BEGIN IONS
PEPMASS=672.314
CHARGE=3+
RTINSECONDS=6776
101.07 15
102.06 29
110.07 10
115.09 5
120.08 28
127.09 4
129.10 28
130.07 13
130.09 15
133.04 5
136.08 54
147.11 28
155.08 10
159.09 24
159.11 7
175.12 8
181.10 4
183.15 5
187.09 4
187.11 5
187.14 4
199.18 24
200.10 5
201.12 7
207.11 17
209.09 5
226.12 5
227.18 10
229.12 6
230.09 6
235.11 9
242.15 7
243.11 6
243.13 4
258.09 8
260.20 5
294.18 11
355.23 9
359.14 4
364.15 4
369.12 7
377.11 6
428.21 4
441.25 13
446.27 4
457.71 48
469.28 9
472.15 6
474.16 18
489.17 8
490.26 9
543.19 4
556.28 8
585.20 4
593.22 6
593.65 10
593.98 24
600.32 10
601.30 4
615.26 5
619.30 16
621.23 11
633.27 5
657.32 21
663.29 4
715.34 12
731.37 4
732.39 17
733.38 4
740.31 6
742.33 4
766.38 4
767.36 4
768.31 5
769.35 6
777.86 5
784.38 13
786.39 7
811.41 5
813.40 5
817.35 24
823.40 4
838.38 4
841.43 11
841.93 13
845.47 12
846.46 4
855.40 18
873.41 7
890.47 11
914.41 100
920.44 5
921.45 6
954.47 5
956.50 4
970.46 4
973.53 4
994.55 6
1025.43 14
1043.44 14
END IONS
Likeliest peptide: LIQNMDASVEPC(cam)TDFFK - 99%
PTMs: carbamidomethylation on C12
Theoretical neutral mass: 2013.9176 Da
Matched intensity: 55%
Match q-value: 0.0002
Source protein: Neprilysin (Mme, Q61391)
Taxon: Mus musculus
Observed mass: 2013.920 Da
Order not shown by the fragments: none
Labelled peaks:
- y7, 914.41
- y7(2+), 457.71
- E immonium, 102.06
- y1, 147.11
- F immonium, 120.08
- y1-H2O, 129.10
- y6, 817.35
- a2, 199.18
- y5, 657.32
- PC(cam)TD internal, 474.16
- b8-H2O, 855.40
- y1-NH3, 130.09
- Q immonium, 101.07
- y8-H2O, 1025.43
- y8, 1043.44
- y3, 441.25
- b6, 715.34
- y2, 294.18
- b5, 600.32
- b2, 227.18
- b4, 469.28
- b3, 355.23
- y4, 556.28
- QNMD internal, 489.17
- IQ internal, 242.15
- SV-CO internal, 159.11
- b7, 786.39
- VE-CO internal, 201.12
- b8, 873.41
- QN internal, 243.11
- C(cam)TD internal, 377.11
- VE internal, 229.12
- b7-NH3, 769.35
- SV internal, 187.11
- C(cam) immonium, 133.04
- b9-H2O, 954.47
- PC(cam)T internal, 359.14
- TDF internal, 364.15

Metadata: Material from Mus musculus was analysed. Recorded for this sample: genotype: wild type; material: intestine; extract: integral membrane fraction (carbonate-extracted); time: adult. The digesting enzyme was trypsin.